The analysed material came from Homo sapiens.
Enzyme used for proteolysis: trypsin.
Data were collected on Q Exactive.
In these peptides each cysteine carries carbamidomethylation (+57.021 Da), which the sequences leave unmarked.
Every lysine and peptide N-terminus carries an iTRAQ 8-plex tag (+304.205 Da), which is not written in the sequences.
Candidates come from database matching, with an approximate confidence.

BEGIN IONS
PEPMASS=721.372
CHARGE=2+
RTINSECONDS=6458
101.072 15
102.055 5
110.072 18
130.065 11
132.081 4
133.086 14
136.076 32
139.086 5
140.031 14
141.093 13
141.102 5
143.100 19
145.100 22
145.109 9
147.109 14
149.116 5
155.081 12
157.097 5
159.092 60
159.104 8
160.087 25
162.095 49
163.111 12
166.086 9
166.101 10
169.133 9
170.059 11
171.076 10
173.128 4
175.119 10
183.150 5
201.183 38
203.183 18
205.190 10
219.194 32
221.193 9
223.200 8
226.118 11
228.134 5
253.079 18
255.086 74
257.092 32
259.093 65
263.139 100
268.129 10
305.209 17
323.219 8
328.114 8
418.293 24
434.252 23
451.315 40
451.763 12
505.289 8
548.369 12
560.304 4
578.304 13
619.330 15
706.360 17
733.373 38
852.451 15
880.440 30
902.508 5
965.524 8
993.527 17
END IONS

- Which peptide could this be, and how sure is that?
  EANNFLWPF
ID confidence: 0.99

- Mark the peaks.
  [(166.086, "y1"), (263.139, "y2"), (434.252, "b1"), (505.289, "b2"), (619.330, "b3"), (733.373, "b4"), (880.440, "b5"), (993.527, "b6"), (852.451, "a5"), (965.524, "a6"), (102.055, "imm. E"), (159.092, "imm. W"), (305.209, "intact tag")]

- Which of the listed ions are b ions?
  b1, b2, b3, b4, b5 and b6.

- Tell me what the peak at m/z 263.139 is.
  Peak m/z 263.139 -> y2: the last 2 residues (PF), charge 1+.

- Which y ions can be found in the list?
  y1 and y2.

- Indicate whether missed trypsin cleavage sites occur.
  It has none.